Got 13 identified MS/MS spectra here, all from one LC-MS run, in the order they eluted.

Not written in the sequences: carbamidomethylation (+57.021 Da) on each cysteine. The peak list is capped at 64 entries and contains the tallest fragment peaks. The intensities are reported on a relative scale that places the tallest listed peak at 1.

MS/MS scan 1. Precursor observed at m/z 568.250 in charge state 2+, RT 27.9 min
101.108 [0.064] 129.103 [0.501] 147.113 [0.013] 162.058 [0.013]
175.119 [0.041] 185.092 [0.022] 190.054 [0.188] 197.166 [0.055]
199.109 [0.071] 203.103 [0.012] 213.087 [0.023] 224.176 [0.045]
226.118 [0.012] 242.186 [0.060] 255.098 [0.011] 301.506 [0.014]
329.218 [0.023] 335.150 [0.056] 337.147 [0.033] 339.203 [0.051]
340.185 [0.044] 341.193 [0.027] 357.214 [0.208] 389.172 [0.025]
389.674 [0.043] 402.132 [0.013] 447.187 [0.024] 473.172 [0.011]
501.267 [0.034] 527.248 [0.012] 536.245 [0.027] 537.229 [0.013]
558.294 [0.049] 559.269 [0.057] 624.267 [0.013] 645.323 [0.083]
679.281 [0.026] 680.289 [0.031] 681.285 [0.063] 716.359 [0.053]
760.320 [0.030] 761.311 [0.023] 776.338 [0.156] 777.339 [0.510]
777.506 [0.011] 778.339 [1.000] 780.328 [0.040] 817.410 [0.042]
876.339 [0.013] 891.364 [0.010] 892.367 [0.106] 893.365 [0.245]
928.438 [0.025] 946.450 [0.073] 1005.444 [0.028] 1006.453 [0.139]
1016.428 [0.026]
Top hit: [Acetyl]-M[Oxidation]ETASGPQEK (90%)
Molecular formula: C45H74N12O20S
Calculated mass: 1134.4863 Da
Bonds covered: 7 of 9
Interpreted peaks: 129.103 -> y1-18, 190.054 -> b1, 645.323 -> y6, 946.450 -> y9, 101.108 -> imm(K), 716.359 -> y7, 558.294 -> y5, 817.410 -> y8, 501.267 -> y4, 928.438 -> y9-18, 402.132 -> b3-18, 162.058 -> a1, 147.113 -> y1, 473.172 -> b4-18, 255.098 -> b2-64
Probable second peptide in the scan: KLDPGSAECR, charge 2, m/z 566.78; its peaks: 175.119 -> y1, 242.186 -> b2, 335.150 -> y2, 357.214 -> b3, 679.281 -> y6, 776.338 -> y7, 891.364 -> y8

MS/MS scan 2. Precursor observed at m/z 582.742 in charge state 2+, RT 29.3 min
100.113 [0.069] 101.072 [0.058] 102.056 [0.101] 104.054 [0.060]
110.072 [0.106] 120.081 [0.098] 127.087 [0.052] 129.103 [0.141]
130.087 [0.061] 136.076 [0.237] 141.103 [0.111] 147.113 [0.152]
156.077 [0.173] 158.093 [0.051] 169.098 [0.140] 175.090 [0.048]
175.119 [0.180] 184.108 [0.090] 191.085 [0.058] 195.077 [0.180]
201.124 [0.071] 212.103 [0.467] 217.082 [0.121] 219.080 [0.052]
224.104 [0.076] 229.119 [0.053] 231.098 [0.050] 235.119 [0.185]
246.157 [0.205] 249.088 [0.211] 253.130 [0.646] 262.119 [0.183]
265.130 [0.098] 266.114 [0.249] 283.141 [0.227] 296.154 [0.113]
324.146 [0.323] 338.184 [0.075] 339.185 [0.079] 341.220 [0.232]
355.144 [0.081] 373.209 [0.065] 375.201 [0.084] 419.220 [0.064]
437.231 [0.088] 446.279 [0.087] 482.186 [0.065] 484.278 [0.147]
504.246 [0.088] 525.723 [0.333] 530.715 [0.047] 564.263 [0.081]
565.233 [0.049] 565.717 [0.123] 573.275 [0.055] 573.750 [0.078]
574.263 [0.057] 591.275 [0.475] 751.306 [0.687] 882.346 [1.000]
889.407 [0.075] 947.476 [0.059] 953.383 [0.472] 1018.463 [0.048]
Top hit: NPAMCSEEAR (99%)
Molecular formula: C44H73N15O18S2
Calculated mass: 1163.4699 Da
Bonds covered: 9 of 9
Interpreted peaks: 882.346 -> y7, 751.306 -> y6, 591.275 -> y5, 953.383 -> y8, 212.103 -> b2, 525.723 -> y9^2, 266.114 -> b3-17, 283.141 -> b3, 246.157 -> y2, 195.077 -> b2-17, 175.119 -> y1, 169.098 -> internal-PA, 217.082 -> internal-SE, 141.103 -> internal-PA-28, 102.056 -> imm(E), 265.130 -> b3-18, 184.108 -> a2, 504.246 -> y4, 375.201 -> y3, 104.054 -> imm(M), 158.093 -> y1-17

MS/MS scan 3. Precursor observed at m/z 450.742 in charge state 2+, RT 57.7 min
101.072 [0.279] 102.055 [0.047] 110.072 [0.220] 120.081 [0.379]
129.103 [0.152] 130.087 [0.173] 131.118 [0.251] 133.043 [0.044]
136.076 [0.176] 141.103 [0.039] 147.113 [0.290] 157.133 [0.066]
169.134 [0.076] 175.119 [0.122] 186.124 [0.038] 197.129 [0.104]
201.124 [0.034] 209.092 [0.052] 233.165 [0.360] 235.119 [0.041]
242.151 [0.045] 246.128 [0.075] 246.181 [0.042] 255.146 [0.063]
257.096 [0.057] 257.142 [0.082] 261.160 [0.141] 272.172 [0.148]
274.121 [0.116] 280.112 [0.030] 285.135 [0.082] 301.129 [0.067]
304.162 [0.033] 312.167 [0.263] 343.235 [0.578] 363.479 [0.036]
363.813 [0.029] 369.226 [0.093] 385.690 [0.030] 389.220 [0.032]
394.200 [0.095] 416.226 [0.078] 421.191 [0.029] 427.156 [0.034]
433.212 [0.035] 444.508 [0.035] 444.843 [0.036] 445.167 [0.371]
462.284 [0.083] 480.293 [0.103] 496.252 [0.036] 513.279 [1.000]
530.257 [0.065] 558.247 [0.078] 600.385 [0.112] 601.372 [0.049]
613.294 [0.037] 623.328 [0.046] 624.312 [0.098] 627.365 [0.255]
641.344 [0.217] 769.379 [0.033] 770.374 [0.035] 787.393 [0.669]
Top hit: ICFHPVK (90%)
Molecular formula: C42H65N11O9S
Calculated mass: 899.4687 Da
Bonds covered: 6 of 6
Interpreted peaks: 787.393 -> y6, 343.235 -> y3, 120.081 -> imm(F), 445.167 -> internal-CFH, 147.113 -> y1, 627.365 -> y5, 110.072 -> imm(H), 130.087 -> y1-17, 129.103 -> y1-18, 274.121 -> b2, 480.293 -> y4, 394.200 -> y6^2, 462.284 -> y4-18, 558.247 -> b4, 246.128 -> a2, 530.257 -> a4, 133.043 -> imm(C(cam)), 246.181 -> y2, 770.374 -> y6-17, 385.690 -> y6-17^2, 421.191 -> b3

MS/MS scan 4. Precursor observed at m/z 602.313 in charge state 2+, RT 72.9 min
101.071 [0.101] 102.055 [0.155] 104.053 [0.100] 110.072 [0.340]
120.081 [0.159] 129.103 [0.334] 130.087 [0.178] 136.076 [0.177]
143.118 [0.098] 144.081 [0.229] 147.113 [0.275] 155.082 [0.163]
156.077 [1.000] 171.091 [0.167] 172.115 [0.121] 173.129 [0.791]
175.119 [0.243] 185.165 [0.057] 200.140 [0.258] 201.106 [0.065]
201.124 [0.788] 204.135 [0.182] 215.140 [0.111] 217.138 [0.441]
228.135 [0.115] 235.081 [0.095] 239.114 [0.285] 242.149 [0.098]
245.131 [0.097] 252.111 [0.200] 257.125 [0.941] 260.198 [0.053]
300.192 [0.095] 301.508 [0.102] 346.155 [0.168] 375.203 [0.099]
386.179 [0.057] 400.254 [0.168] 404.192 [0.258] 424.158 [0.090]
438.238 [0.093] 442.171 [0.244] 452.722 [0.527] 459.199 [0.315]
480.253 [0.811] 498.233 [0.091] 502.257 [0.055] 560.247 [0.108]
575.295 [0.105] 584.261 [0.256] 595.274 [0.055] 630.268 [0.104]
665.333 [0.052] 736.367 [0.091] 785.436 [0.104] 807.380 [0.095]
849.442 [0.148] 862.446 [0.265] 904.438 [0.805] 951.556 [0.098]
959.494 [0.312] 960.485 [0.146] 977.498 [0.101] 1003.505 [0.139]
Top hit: SIVPTMHYQK (99%)
Molecular formula: C54H86N14O15S
Calculated mass: 1202.6118 Da
Bonds covered: 6 of 9
Interpreted peaks: 904.438 -> y7, 173.129 -> a2, 201.124 -> b2, 452.722 -> y7^2, 110.072 -> imm(H), 129.103 -> y1-18, 147.113 -> y1, 404.192 -> y6^2, 130.087 -> y1-17, 136.076 -> imm(Y), 1003.505 -> y8, 575.295 -> y4, 630.268 -> internal-PTMHY, 101.071 -> imm(Q), 104.053 -> imm(M), 807.380 -> y6, 300.192 -> b3, 438.238 -> y3, 502.257 -> y8^2

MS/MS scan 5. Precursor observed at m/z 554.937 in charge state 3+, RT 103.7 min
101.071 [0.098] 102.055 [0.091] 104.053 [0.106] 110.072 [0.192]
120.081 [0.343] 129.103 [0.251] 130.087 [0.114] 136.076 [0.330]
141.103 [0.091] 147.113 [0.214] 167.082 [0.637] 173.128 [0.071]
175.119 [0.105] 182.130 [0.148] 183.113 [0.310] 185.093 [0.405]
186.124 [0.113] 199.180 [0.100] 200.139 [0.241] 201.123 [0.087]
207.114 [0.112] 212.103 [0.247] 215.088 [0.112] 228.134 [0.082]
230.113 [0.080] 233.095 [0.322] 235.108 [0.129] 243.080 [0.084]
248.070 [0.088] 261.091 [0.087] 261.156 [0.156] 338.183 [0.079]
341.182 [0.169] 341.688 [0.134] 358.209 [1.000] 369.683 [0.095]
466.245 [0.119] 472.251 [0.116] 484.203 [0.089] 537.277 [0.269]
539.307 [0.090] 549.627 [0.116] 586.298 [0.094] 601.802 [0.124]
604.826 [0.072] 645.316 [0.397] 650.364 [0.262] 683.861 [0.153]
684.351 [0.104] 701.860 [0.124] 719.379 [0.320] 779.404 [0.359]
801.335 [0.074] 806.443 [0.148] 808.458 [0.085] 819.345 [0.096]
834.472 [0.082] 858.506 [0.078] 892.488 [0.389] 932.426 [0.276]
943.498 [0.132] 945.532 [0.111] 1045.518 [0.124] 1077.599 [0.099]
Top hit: EMLSCVHSTFIPNK (99%)
Molecular formula: C72H115N19O22S2
Calculated mass: 1661.7905 Da
Bonds covered: 8 of 13
Source protein: Spermatosis associated 20 (SPATA20, A0A8V1ALD0)
Protein positions: 688-701
Protein's organism: Gallus gallus
Interpreted peaks: 358.209 -> y3, 645.316 -> y11^2, 120.081 -> imm(F), 233.095 -> a2, 129.103 -> y1-18, 147.113 -> y1, 110.072 -> imm(H), 341.182 -> y3-17, 261.156 -> y2, 806.443 -> y7, 943.498 -> y8, 601.802 -> y10^2, 701.860 -> y12^2, 472.251 -> y8^2, 130.087 -> y1-17, 104.053 -> imm(M), 102.055 -> a1, 261.091 -> b2, 243.080 -> b2-18

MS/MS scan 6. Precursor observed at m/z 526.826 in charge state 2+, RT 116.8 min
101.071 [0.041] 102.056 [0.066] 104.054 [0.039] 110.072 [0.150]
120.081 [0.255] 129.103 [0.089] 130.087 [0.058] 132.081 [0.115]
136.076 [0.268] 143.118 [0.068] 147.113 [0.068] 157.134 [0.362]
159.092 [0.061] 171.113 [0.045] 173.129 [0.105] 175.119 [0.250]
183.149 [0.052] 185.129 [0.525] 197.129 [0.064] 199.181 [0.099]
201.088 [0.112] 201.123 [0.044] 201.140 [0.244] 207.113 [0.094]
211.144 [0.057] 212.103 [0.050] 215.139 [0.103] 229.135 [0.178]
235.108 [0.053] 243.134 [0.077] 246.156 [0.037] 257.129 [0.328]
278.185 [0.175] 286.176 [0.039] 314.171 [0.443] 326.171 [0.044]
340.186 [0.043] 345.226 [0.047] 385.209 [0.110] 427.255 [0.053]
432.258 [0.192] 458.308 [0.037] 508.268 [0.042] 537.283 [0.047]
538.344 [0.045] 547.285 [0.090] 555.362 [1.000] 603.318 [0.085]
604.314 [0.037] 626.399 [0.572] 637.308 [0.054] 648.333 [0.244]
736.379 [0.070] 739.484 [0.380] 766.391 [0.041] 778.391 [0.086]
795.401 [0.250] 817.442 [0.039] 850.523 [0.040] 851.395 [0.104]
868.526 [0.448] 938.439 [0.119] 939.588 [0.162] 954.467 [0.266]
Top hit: LAELAPLVAR (99%)
Molecular formula: C48H85N13O13
Calculated mass: 1051.6390 Da
Bonds covered: 8 of 9
Source protein: C21orf59 homolog (C21orf59, Q5ZIK5)
Protein positions: 24-33
Protein's organism: Gallus gallus
Interpreted peaks: 555.362 -> y5, 626.399 -> y6, 185.129 -> b2, 868.526 -> y8, 314.171 -> b3, 739.484 -> y7, 157.134 -> a2, 175.119 -> y1, 278.185 -> y5^2, 201.088 -> internal-AE, 385.209 -> internal-AELA, 215.139 -> internal-EL-28, 243.134 -> internal-EL, 143.118 -> internal-VA-28, 102.056 -> imm(E), 211.144 -> internal-PL, 427.255 -> b4, 183.149 -> internal-PL-28, 345.226 -> y3, 171.113 -> internal-VA, 850.523 -> y8-18, 286.176 -> a3, 458.308 -> y4, 246.156 -> y2

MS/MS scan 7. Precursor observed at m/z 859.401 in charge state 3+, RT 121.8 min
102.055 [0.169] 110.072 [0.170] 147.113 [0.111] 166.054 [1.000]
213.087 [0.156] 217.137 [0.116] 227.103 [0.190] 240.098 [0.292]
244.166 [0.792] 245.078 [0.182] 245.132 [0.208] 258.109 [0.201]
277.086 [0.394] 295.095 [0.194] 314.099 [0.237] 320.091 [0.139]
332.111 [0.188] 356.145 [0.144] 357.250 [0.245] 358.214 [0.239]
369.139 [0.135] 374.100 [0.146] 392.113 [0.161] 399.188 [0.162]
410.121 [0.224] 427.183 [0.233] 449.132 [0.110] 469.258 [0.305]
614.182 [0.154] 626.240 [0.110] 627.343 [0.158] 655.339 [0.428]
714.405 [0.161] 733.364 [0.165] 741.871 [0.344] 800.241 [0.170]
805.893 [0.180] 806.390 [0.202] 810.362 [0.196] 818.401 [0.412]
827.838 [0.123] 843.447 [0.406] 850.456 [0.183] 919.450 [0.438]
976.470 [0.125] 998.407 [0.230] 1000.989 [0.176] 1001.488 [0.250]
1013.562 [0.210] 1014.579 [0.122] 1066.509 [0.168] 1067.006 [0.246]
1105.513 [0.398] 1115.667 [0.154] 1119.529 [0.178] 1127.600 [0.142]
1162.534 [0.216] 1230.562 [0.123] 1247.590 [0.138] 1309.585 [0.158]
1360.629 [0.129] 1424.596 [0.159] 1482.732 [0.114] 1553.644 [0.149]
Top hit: EDSIMYNITNSSGIQIGSHNHMK (90%)
Molecular formula: C107H170N32O38S2
Calculated mass: 2575.1795 Da
Bonds covered: 8 of 22
Interpreted peaks: 919.450 -> y17^2, 1001.488 -> y18^2+i, 1067.006 -> y19^2+i, 314.099 -> b3-18, 427.183 -> b4-18, 806.390 -> y15^2+i, 810.362 -> y7, 332.111 -> b3, 245.078 -> b2, 805.893 -> y15^2, 1000.989 -> y18^2, 110.072 -> imm(H), 102.055 -> a1, 1066.509 -> y19^2, 147.113 -> y1

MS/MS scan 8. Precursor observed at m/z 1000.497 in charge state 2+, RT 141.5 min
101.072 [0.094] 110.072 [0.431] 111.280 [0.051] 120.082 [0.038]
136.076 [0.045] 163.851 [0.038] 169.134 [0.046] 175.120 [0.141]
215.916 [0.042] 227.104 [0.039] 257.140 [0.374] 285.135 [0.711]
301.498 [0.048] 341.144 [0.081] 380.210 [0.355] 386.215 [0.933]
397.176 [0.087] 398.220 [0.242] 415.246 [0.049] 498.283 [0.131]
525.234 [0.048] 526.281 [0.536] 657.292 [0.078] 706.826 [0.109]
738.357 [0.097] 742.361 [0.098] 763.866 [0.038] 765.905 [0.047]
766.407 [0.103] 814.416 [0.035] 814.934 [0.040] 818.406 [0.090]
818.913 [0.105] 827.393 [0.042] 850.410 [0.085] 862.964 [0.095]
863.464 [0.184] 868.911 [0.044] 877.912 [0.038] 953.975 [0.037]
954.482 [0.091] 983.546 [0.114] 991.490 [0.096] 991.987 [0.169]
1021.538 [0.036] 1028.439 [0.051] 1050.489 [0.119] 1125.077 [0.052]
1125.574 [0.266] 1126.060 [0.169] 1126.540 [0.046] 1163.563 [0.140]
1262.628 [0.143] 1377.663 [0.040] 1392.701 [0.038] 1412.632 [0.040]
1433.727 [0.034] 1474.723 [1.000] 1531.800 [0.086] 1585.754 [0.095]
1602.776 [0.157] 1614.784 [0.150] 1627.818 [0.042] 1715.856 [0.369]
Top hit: HFLQPDVLAEYSVDPNR (99%)
Molecular formula: C90H134N24O28
Calculated mass: 1998.9799 Da
Bonds covered: 11 of 16
Source protein: Neutral cholesterol ester hydrolase 1 (NCEH1, F1NF25)
Protein positions: 168-184
Protein's organism: Gallus gallus
Interpreted peaks: 1474.723 -> y13, 386.215 -> y3, 285.135 -> b2, 526.281 -> b4, 110.072 -> imm(H), 257.140 -> a2, 1715.856 -> y15, 380.210 -> b3-18, 398.220 -> b3, 991.987 -> precursor-17^2, 1602.776 -> y14, 1614.784 -> b14, 1262.628 -> y11, 175.120 -> y1, 1163.563 -> y10, 498.283 -> a4, 1050.489 -> y9, 738.357 -> b6, 991.490 -> precursor-18^2, 1585.754 -> y14-17, 101.072 -> imm(Q), 850.410 -> y7, 341.144 -> internal-QPD, 136.076 -> imm(Y), 1377.663 -> y12, 120.082 -> imm(F), 1021.538 -> b9

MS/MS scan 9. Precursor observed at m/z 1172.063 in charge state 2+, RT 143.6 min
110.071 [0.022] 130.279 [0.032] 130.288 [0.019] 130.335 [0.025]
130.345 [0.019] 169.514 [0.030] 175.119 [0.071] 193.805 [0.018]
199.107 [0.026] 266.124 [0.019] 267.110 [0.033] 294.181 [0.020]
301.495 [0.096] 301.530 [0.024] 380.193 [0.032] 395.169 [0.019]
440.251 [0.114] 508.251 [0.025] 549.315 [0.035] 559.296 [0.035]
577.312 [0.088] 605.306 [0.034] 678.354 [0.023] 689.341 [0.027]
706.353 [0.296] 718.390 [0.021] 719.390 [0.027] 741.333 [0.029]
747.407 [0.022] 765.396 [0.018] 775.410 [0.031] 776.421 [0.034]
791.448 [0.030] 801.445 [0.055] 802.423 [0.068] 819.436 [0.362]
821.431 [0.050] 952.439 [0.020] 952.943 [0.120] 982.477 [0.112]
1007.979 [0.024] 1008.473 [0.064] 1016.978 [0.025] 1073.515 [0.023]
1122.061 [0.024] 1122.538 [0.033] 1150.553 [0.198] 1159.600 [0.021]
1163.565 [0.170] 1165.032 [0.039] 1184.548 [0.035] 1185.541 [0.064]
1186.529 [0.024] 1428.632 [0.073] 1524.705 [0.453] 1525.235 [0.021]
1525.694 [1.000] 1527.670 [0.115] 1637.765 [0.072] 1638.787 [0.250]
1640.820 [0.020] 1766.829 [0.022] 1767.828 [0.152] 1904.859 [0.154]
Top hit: TPLQHELPGWSDQLCTGTFR (90%)
Molecular formula: C103H155N29O32S
Calculated mass: 2342.1114 Da
Bonds covered: 9 of 19
Source protein: 5'-nucleotidase domain containing 3 (NT5DC3, A0A1D5PNR2)
Protein positions: 516-535
Protein's organism: Gallus gallus
Interpreted peaks: 1524.705 -> y13, 819.436 -> b7, 706.353 -> b6, 1163.565 -> precursor-17^2, 440.251 -> b4, 982.477 -> y8, 577.312 -> b5, 1637.765 -> y14, 175.119 -> y1, 802.423 -> b7-17, 549.315 -> a5, 559.296 -> b5-18, 1184.548 -> y10, 605.306 -> internal-PLQHE, 380.193 -> internal-HEL, 741.333 -> y6, 199.107 -> b2, 508.251 -> internal-LQHE, 678.354 -> a6, 110.071 -> imm(H), 1766.829 -> y15, 1159.600 -> b10, 718.390 -> internal-PLQHEL, 952.439 -> y16^2, 294.181 -> b3-18, 395.169 -> internal-QHE

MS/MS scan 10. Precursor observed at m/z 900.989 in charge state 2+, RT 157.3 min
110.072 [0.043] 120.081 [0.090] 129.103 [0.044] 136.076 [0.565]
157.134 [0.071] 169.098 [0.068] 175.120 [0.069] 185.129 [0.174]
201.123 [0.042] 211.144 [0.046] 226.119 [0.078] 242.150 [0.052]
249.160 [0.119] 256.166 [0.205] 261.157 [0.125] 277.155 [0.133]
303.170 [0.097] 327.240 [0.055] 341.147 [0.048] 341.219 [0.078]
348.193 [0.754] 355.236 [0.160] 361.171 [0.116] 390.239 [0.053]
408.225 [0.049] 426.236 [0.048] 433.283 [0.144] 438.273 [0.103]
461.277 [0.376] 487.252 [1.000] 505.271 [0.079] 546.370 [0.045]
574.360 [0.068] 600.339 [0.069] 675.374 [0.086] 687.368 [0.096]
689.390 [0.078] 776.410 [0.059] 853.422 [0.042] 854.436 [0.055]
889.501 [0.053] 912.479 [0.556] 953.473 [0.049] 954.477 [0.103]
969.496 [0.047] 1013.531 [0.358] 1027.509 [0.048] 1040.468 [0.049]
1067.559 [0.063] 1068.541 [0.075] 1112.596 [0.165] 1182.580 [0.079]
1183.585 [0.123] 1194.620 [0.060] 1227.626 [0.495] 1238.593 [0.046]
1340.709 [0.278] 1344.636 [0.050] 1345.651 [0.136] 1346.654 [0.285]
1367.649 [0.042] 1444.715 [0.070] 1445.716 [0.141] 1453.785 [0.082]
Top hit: ALYLIDVTPQSLPENK (99%)
Molecular formula: C82H133N19O26
Calculated mass: 1799.9669 Da
Bonds covered: 11 of 15
Source protein: Leucine zipper and EF-hand containing transmembrane protein 2 (LETM2, A0A8V0ZAW9)
Protein positions: 382-397
Protein's organism: Gallus gallus
Interpreted peaks: 487.252 -> y4, 348.193 -> b3, 136.076 -> imm(Y), 912.479 -> y8, 1227.626 -> y11, 461.277 -> b4, 1013.531 -> y9, 1340.709 -> y12, 185.129 -> b2, 1112.596 -> y10, 433.283 -> a4, 277.155 -> internal-LY, 261.157 -> y2, 249.160 -> internal-LY-28, 687.368 -> y6, 1453.785 -> y13, 505.271 -> internal-YLID, 689.390 -> b6, 226.119 -> internal-PQ, 157.134 -> a2, 600.339 -> y5, 574.360 -> b5, 889.501 -> b8, 390.239 -> internal-LYL, 426.236 -> internal-VTPQ, 341.147 -> internal-PEN, 211.144 -> internal-LP, 546.370 -> a5, 129.103 -> y1-18, 201.123 -> internal-VT

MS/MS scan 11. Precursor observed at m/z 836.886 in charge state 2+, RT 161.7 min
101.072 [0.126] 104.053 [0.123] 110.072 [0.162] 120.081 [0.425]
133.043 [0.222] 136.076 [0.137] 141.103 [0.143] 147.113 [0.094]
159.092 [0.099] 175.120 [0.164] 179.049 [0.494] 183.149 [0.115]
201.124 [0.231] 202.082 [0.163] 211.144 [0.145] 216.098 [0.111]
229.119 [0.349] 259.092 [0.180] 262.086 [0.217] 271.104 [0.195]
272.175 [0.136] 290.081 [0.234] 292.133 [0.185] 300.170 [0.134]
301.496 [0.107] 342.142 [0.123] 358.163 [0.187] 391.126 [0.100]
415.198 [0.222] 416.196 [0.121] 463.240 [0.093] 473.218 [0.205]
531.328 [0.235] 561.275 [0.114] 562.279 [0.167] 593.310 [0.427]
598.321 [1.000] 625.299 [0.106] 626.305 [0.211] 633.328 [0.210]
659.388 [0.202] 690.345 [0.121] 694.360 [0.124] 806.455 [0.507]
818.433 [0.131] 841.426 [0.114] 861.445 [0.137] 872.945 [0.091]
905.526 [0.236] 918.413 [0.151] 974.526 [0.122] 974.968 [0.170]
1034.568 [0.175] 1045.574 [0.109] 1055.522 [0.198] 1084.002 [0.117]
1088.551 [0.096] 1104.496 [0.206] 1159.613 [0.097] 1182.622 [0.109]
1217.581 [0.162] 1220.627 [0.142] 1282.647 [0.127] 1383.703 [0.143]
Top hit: CETGGIDVFTPWYK (99%)
Molecular formula: C77H109N17O23S
Calculated mass: 1671.7603 Da
Bonds covered: 7 of 13
Source protein: Nuclear cap-binding protein subunit 1 (NCBP1, Q5ZJZ6)
Protein positions: 731-744
Protein's organism: Gallus gallus
Interpreted peaks: 593.310 -> y4, 120.081 -> imm(F), 290.081 -> b2, 133.043 -> a1, 262.086 -> a2, 1055.522 -> y8, 1383.703 -> y12, 136.076 -> imm(Y), 1282.647 -> y11, 694.360 -> y5, 841.426 -> y6, 216.098 -> internal-TGG, 391.126 -> b3, 159.092 -> imm(W), 147.113 -> y1

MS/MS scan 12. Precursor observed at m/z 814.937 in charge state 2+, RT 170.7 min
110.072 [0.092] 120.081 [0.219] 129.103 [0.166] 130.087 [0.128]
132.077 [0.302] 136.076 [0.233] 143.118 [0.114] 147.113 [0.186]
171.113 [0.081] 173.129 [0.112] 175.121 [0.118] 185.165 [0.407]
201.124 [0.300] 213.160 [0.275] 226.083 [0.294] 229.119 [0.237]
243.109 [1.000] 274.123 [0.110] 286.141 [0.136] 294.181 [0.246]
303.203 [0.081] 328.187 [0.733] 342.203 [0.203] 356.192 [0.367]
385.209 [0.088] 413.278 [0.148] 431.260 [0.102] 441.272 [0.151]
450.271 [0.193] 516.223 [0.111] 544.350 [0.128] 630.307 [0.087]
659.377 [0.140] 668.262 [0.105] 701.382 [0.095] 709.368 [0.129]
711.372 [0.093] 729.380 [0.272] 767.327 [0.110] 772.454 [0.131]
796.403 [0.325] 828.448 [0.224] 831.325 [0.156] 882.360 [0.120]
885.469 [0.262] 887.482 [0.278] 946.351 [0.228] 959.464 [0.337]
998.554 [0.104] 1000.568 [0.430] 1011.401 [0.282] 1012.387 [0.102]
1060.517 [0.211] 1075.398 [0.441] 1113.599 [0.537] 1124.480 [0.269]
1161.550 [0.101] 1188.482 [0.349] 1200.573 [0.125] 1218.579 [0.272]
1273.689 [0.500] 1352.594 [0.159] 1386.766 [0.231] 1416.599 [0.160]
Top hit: NQICILDIDIQGVK (99%)
Molecular formula: C70H121N19O23S
Calculated mass: 1627.8603 Da
Bonds covered: 11 of 13
Source protein: Guanylate kinase 1 (A0A8V1ACL2)
Protein positions: 85-98
Protein's organism: Gallus gallus
Interpreted peaks: 243.109 -> b2, 1273.689 -> y11, 1000.568 -> y9, 356.192 -> b3, 226.083 -> b2-17, 887.482 -> y8, 1386.766 -> y12, 342.203 -> internal-ILD, 147.113 -> y1, 129.103 -> y1-18, 659.377 -> y6, 772.454 -> y7, 130.087 -> y1-17, 544.350 -> y5, 516.223 -> b4, 431.260 -> y4, 303.203 -> y3
Probable second peptide in the scan: KEDVGTVVGIDLGTTYSCVGVFK, charge 3, m/z 815.42; its peaks: 294.181 -> y2, 450.271 -> y4, 630.307 -> b6, 709.368 -> y6, 729.380 -> b7, 796.403 -> y7, 828.448 -> b8, 885.469 -> b9, 959.464 -> y8, 998.554 -> b10, 1060.517 -> y9, 1218.579 -> y11

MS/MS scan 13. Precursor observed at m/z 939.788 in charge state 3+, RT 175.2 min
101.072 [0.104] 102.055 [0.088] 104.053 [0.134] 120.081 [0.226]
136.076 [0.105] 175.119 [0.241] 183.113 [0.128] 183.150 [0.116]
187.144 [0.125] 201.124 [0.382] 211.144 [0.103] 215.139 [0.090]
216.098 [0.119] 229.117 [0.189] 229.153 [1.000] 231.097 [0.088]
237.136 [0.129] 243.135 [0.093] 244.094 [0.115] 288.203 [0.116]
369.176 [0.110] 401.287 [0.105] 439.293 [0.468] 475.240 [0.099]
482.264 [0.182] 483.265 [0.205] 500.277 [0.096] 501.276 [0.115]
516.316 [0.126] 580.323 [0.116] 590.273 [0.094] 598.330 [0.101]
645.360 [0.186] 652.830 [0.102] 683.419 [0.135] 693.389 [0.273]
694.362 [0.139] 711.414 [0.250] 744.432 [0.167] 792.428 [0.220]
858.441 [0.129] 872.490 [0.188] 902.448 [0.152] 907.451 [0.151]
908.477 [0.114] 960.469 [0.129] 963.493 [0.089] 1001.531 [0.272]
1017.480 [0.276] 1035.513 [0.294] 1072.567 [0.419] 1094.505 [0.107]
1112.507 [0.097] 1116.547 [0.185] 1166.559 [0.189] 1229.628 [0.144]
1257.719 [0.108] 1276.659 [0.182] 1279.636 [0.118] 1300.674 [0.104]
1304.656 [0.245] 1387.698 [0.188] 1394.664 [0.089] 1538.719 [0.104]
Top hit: HVVLDEVDQMLDM[Oxidation]GFAEQVEDILR (99%)
Molecular formula: C121H193N31O42S2
Calculated mass: 2816.3361 Da
Bonds covered: 17 of 23
Source protein: RNA helicase (DDX21, A0A8V0ZUQ0)
Protein positions: 281-304
Protein's organism: Gallus gallus
Interpreted peaks: 1072.567 -> y9, 1035.513 -> b9, 1001.531 -> y8, 175.119 -> y1, 120.081 -> imm(F), 792.428 -> b7, 1166.559 -> b10, 872.490 -> y7, 645.360 -> y5, 1276.659 -> y11, 744.432 -> y6, 907.451 -> b8, 104.053 -> imm(M), 237.136 -> b2, 516.316 -> y4, 1279.636 -> b11, 288.203 -> y2, 501.276 -> y8^2, 401.287 -> y3, 101.072 -> imm(Q), 1538.719 -> y13, 1394.664 -> b12, 102.055 -> imm(E)

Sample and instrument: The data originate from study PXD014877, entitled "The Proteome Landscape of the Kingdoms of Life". Conditions of this sample: organism: Gallus gallus; fraction: high-pH fraction 7. The digest was prepared with trypsin. These are HCD spectra acquired on Q Exactive.